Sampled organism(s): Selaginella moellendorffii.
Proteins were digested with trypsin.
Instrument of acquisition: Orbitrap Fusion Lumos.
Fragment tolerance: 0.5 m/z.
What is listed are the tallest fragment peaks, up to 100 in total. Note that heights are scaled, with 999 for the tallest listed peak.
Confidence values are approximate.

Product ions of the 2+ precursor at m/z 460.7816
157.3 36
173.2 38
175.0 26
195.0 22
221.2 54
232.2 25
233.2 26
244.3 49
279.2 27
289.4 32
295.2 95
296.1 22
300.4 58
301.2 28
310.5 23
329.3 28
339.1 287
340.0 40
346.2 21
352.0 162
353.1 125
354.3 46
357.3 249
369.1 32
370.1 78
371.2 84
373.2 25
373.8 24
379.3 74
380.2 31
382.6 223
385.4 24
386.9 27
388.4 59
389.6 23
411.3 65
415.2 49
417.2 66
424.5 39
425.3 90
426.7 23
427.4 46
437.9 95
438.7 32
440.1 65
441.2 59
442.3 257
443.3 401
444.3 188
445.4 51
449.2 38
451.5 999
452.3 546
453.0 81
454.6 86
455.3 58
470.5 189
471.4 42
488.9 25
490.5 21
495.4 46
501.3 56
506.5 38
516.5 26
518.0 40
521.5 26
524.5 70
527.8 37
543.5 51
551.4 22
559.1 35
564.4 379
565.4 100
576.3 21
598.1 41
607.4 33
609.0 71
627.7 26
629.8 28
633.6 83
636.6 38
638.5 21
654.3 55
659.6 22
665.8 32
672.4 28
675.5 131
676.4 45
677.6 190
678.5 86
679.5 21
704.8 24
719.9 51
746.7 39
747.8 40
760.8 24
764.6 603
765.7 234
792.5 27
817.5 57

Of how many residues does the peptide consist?
8 amino acid residues.

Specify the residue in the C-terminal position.
Arginine, symbol R.

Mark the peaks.
y3 451.5, y4 564.4, y5 677.6, y6 764.6, b3 244.3, b4 357.3, b5 470.5, b6 633.6, b5 isotope 471.4, y4 isotope 565.4, y5 isotope 678.5, y6 isotope 765.7

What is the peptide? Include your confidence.
GVSLIYLR (near certain)

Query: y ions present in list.
y3, y4, y5 and y6.

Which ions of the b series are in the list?
b3, b4, b5 and b6.